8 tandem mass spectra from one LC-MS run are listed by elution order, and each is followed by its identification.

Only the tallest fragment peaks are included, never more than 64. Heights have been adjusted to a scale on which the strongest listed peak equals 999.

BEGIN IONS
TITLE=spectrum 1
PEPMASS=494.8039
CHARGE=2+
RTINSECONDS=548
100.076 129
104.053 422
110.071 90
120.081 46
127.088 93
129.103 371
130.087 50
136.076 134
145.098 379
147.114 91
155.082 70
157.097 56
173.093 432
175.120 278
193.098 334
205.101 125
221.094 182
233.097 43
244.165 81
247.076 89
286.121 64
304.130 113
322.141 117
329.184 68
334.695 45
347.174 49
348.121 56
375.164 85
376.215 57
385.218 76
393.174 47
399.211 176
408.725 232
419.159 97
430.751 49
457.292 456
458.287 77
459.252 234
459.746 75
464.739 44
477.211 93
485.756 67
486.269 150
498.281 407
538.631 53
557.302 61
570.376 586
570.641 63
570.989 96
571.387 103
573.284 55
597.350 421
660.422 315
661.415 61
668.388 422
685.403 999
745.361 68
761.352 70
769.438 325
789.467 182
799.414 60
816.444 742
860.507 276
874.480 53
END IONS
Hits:
* KAEPFRIK (confidence 90%)
Calculated mass: 987.5866 Da; Precursor mass error: +6.8 ppm; Protein's organism: Acididesulfobacillus acetoxydans; Measured neutral mass: 987.593 Da; Order not fixed by the main ion series: P4-I7
Identified fragments: 120.08 -> F immonium | 129.10 -> y1-H2O | 130.09 -> y1-NH3 | 147.11 -> y1 | 329.18 -> b3 | 430.75 -> y7(2+) | 660.42 -> y5 | 789.47 -> y6 | 860.51 -> y7

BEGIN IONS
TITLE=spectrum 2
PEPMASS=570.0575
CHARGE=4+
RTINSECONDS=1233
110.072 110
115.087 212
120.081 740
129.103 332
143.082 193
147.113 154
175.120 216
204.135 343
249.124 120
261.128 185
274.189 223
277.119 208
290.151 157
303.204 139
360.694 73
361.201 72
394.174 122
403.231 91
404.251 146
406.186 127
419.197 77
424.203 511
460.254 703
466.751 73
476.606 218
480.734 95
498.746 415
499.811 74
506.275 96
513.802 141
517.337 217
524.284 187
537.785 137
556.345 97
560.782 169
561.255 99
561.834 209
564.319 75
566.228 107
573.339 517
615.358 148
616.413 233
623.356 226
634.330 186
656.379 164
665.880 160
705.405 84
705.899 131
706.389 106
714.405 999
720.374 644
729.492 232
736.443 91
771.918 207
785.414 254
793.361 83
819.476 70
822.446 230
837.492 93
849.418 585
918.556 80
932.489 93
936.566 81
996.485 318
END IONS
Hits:
* HGASAPLTDPTTQAVKEIERR (confidence 90%)
Calculated mass: 2276.1873 Da; Precursor mass error: +6.0 ppm; Protein's organism: Acididesulfobacillus acetoxydans; Measured neutral mass: 2276.201 Da; Order not fixed by the main ion series: H1-P6, T12-R20
Identified fragments: 110.07 -> H immonium | 175.12 -> y1 | 261.13 -> b6(2+) | 406.19 -> b5-H2O | 476.61 -> y12(3+) | 615.36 -> y10(2+) | 634.33 -> b7 | 665.88 -> y11(2+) | 705.41 -> y12-H2O(2+) | 705.90 -> y12-NH3(2+) | 714.41 -> y12(2+) | 771.92 -> y13(2+) | 822.45 -> y14(2+)
Likely also present: AAFEM(ox)IGEVR, charge 2, m/z 569.78; its peaks: 143.08 -> b2 | 274.19 -> y2 | 290.15 -> b3 | 403.23 -> y3 | 419.20 -> b4 | 460.25 -> y4 | 566.23 -> b5 | 573.34 -> y5 | 720.37 -> y6 | 849.42 -> y7 | 996.49 -> y8

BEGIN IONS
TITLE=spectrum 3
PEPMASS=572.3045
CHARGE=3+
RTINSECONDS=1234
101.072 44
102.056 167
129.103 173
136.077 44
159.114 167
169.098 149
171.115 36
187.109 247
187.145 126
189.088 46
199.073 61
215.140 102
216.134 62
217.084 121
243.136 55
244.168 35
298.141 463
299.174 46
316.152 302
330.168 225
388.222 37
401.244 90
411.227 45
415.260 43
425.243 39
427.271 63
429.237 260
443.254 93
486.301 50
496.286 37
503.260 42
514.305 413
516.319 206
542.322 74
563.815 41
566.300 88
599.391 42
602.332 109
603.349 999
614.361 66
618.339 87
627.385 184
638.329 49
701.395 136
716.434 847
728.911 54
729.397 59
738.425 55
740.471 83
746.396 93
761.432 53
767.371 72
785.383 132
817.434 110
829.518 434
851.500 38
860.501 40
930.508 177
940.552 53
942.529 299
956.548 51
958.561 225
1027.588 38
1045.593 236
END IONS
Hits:
* EEIRQEIAQWREK (confidence 90%)
Calculated mass: 1713.8798 Da; Precursor mass error: +6.9 ppm; Protein's organism: Acididesulfobacillus acetoxydans; Measured neutral mass: 1713.892 Da; Order not fixed by the main ion series: I3-E6, W10-K13
Identified fragments: 101.07 -> Q immonium | 102.06 -> a1 | 129.10 -> y1-H2O | 566.30 -> precursor-H2O(3+) | 618.34 -> y4 | 638.33 -> b5-H2O | 728.91 -> y11(2+) | 746.40 -> y5 | 767.37 -> b6-H2O | 785.38 -> b6 | 817.43 -> y6
Likely also present: VSELISKAGGIA, charge 2, m/z 572.83; its peaks: 187.11 -> b2 | 316.15 -> b3 | 388.22 -> y5 | 429.24 -> b4 | 516.32 -> y6 | 542.32 -> b5 | 603.35 -> y7 | 716.43 -> y8 | 829.52 -> y9 | 942.53 -> b10 | 958.56 -> y10 | 1045.59 -> y11

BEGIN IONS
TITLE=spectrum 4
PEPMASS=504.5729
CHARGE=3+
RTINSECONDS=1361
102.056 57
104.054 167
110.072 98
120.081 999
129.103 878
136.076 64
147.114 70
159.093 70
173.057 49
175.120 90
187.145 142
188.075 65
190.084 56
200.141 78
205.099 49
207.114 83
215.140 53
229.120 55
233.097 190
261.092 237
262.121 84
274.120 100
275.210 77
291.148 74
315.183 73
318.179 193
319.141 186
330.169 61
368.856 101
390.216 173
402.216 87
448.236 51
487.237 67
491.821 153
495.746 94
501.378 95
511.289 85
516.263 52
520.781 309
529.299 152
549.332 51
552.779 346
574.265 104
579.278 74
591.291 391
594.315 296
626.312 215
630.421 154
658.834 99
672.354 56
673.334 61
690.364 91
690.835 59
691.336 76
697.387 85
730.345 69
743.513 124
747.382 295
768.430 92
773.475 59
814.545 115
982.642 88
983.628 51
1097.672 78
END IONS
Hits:
* MEFPELTEM(ox)GRR (confidence 90%)
Calculated mass: 1510.6908 Da; Precursor mass error: +4.0 ppm; Protein's organism: Acididesulfobacillus acetoxydans; Measured neutral mass: 1510.697 Da; Order not fixed by the main ion series: P4-R11
Identified fragments: 102.06 -> E immonium | 104.05 -> M immonium | 120.08 -> F immonium | 175.12 -> y1 | 233.10 -> a2 | 261.09 -> b2 | 368.86 -> y9(3+) | 520.78 -> y9-CH4SO(2+) | 552.78 -> y9(2+) | 594.32 -> y10-CH4SO(2+) | 626.31 -> y10(2+) | 658.83 -> y11-CH4SO(2+) | 690.84 -> y11(2+) | 691.34 -> y11(2+)+i
Likely also present: AKTIDPAALELLKK, charge 3, m/z 504.32; its peaks: 147.11 -> y1 | 200.14 -> b2 | 275.21 -> y2 | 501.38 -> y4 | 529.30 -> b5 | 630.42 -> y5 | 697.39 -> b7 | 768.43 -> b8 | 814.55 -> y7

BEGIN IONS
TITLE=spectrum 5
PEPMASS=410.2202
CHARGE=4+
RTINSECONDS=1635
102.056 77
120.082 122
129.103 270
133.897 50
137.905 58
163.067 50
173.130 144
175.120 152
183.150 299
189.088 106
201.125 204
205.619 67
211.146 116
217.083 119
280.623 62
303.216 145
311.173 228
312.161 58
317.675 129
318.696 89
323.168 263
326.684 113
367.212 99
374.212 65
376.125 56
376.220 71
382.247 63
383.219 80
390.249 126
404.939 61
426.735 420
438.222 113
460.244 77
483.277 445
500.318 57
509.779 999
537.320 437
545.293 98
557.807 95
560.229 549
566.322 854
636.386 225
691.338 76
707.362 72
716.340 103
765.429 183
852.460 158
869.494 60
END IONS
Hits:
* SDKNDILSEVFKSR (confidence 98%)
Calculated mass: 1636.8420 Da; Precursor mass error: +5.9 ppm; Protein's organism: Acididesulfobacillus acetoxydans; Measured neutral mass: 1636.852 Da; Order not fixed by the main ion series: S1-D5, K12-S13
Identified fragments: 102.06 -> E immonium | 120.08 -> F immonium | 175.12 -> y1 | 280.62 -> b5(2+) | 318.70 -> y5(2+) | 374.21 -> y6-H2O(2+) | 383.22 -> y6(2+) | 390.25 -> y3 | 426.74 -> y7(2+) | 483.28 -> y8(2+) | 537.32 -> y4 | 560.23 -> b5 | 636.39 -> y5 | 765.43 -> y6 | 852.46 -> y7

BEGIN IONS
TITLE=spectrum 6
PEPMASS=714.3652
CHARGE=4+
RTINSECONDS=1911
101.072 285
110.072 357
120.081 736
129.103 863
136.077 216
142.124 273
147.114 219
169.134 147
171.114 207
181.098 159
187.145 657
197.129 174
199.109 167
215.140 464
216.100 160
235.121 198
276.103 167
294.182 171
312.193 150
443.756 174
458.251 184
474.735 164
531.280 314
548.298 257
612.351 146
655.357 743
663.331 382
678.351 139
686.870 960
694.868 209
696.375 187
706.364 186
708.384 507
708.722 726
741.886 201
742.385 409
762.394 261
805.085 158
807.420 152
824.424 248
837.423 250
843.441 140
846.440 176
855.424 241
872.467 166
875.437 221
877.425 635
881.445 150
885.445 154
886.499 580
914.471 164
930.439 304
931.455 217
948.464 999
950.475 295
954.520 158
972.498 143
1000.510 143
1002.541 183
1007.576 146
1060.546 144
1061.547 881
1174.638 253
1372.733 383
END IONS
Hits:
* LTNNGLDKGFFM(ox)QPTILADVDNKMR (confidence 90%)
Calculated mass: 2853.4153 Da; Precursor mass error: +5.7 ppm; Protein's organism: Acididesulfobacillus acetoxydans; Measured neutral mass: 2853.432 Da; Order not fixed by the main ion series: N3-F10, M12-Q13, P14-T15, N22-R25
Identified fragments: 101.07 -> Q immonium | 120.08 -> F immonium | 171.11 -> internal-GL | 181.10 -> internal-PT-H2O | 187.15 -> a2 | 197.13 -> b2-H2O | 199.11 -> internal-PT | 215.14 -> b2 | 216.10 -> internal-TN | 276.10 -> internal-M(ox)Q | 294.18 -> internal-PTI-H2O | 312.19 -> internal-PTI | 458.25 -> y12(3+) | 474.74 -> y8(2+) | 531.28 -> y9(2+) | 548.30 -> y4 | 663.33 -> y5 | 678.35 -> y12-NH3(2+) | 686.87 -> y12(2+) | 741.89 -> y13-H2O(2+) | 742.39 -> y13-NH3(2+) | 762.39 -> y6 | 824.42 -> y14(2+) | 877.43 -> y7 | 914.47 -> y24(3+) | 930.44 -> y8-H2O | 948.46 -> y8 | 1060.55 -> b10 | 1061.55 -> y9 | 1174.64 -> y10 | 1372.73 -> y12

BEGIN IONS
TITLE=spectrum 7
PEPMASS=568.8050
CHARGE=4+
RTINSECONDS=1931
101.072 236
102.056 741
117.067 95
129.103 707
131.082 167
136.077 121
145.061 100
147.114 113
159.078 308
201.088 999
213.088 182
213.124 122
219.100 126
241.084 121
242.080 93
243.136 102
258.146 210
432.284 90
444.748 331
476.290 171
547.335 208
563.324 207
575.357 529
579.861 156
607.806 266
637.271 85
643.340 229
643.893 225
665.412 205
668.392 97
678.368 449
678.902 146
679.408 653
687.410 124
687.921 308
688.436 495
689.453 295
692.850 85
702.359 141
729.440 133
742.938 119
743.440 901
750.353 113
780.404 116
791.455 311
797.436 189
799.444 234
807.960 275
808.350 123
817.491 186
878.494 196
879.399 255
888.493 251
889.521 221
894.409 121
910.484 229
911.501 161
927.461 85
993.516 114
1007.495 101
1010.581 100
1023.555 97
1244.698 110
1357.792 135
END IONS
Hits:
* TGKLFAHEWSGVAPDIMTLAK (confidence 90%)
Calculated mass: 2271.1722 Da; Precursor mass error: +8.2 ppm; Protein's organism: Acididesulfobacillus acetoxydans; Measured neutral mass: 2271.191 Da; Order not fixed by the main ion series: T1-G2, L4-F5, A6-G11, V12-A13, P14-I16, T18-A20
Identified fragments: 102.06 -> E immonium | 129.10 -> y1-H2O | 131.08 -> a2 | 147.11 -> y1 | 159.08 -> b2 | 432.28 -> y4 | 444.75 -> y8(2+) | 547.34 -> b5 | 563.32 -> y5 | 607.81 -> b11(2+) | 692.85 -> b13(2+) | 888.49 -> y8 | 993.52 -> y18(2+)
Likely also present: KLAYVLEAIRQAQEA, charge 3, m/z 568.32; its peaks: 219.10 -> y2 | 476.29 -> b4 | 575.36 -> b5 | 702.36 -> y6 | 817.49 -> b7

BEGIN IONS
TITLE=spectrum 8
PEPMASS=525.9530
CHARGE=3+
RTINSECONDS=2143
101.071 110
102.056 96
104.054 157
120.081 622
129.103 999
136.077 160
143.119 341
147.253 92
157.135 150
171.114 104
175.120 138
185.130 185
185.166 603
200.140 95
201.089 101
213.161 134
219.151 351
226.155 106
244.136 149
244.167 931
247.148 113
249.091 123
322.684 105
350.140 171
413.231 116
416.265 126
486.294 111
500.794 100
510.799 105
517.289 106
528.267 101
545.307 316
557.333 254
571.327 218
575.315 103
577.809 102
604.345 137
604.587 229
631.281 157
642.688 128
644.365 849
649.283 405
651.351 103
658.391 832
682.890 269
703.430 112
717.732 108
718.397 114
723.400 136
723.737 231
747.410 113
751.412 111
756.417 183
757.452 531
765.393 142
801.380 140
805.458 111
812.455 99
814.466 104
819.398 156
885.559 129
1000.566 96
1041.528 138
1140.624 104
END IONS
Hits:
* TM(ox)TLADLGLSALEPK (confidence 99%)
Calculated mass: 1574.8226 Da; Precursor mass error: +9.3 ppm; Protein's organism: Acididesulfobacillus acetoxydans; Measured neutral mass: 1574.837 Da; Order not fixed by the main ion series: T1-M2, L4-D6, L12-E13, P14-K15
Identified fragments: 102.06 -> E immonium | 104.05 -> M immonium | 129.10 -> y1-H2O | 226.16 -> y2-H2O | 244.17 -> y2 | 249.09 -> b2 | 322.68 -> y6(2+) | 350.14 -> b3 | 486.29 -> y4 | 557.33 -> y5 | 631.28 -> b6-H2O | 644.37 -> y6 | 649.28 -> b6 | 757.45 -> y7 | 801.38 -> b8-H2O | 814.47 -> y8 | 819.40 -> b8
Likely also present: VIFVNKLDRENANLDKVLEQLR, charge 5, m/z 526.10; its peaks: 175.12 -> y1 | 213.16 -> b2 | 416.27 -> y3 | 545.31 -> y4 | 658.39 -> y5 | 885.56 -> y7

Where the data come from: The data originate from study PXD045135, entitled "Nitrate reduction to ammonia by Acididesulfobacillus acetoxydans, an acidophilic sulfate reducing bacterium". The sample derives from Acididesulfobacillus acetoxydans. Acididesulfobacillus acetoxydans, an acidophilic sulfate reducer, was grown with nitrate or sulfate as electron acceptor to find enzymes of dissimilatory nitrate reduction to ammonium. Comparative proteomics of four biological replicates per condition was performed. Sample details: strain: DSM 29876; material: cells; medium: anoxic basal medium with glycerol and yeast extract; time: mid-exponential phase; treatment: sulfate as electron acceptor (20 mM sulfate). Enzymatic digestion was performed using trypsin. For these measurements the instrument was Orbitrap Exploris 480 and fragmentation was done by HCD.